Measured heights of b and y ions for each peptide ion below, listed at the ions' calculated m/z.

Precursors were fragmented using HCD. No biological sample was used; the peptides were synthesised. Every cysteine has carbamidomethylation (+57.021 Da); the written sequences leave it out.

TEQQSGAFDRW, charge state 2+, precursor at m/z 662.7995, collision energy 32
205.097; 2% = y1
231.098; 28% = b2
359.156; 15% = b3
361.198; 19% = y2
376.180; 5% = y6++
419.696; 2% = y7++
476.225; 14% = y3
487.215; 4% = b4
547.754; 2% = y9++
574.247; 2% = b5
623.294; 33% = y4
694.331; 13% = y5
751.352; 53% = y6
838.384; 100% = y7
966.443; 56% = y8
1094.501; 35% = y9
1120.502; 1% = b10
1223.544; 1% = y10

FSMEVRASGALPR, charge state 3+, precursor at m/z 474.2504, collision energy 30
175.119; 4% = y1
235.108; 8% = b2
272.172; 3% = y2
414.246; 2% = y8++
463.780; 28% = y9++
513.314; 2% = y5
528.301; 25% = y10++
593.822; 73% = y11++
600.346; 2% = y6
637.338; 100% = y12++
671.383; 3% = y7

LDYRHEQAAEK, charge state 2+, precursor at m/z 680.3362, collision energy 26
147.113; 3% = y1
276.155; 3% = y2
347.193; 3% = y3
418.230; 2% = y4
471.725; 1% = b7++
507.244; 4% = b8++
542.762; 3% = b9++
546.288; 3% = y5
566.281; 100% = y9++
607.283; 17% = b10++
623.794; 1% = y10++
812.390; 1% = y7
814.384; 3% = b6
942.443; 3% = b7
1084.517; 4% = b9
1213.560; 5% = b10

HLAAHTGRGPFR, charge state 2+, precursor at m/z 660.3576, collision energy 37
175.119; 54% = y1
251.150; 100% = b2
322.187; 21% = y2
393.224; 24% = b4
419.240; 4% = y3
476.262; 35% = y4
499.768; 5% = y9++
530.283; 8% = b5
535.286; 22% = y10++
591.828; 21% = y11++
631.331; 5% = b6
689.384; 5% = y6
790.432; 6% = y7
844.454; 6% = b8
927.491; 8% = y8
998.528; 6% = y9
1069.565; 21% = y10
1145.596; 11% = b11
1182.649; 6% = y11

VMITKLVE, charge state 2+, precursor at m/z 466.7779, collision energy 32
148.060; 44% = y1
231.116; 100% = b2
247.129; 17% = y2
344.200; 6% = b3
351.723; 2% = y6++
360.213; 7% = y3
417.244; 7% = y7++
445.248; 5% = b4
488.308; 50% = y4
573.343; 5% = b5
589.356; 95% = y5
686.427; 50% = b6
702.440; 98% = y6
785.495; 4% = b7
833.480; 34% = y7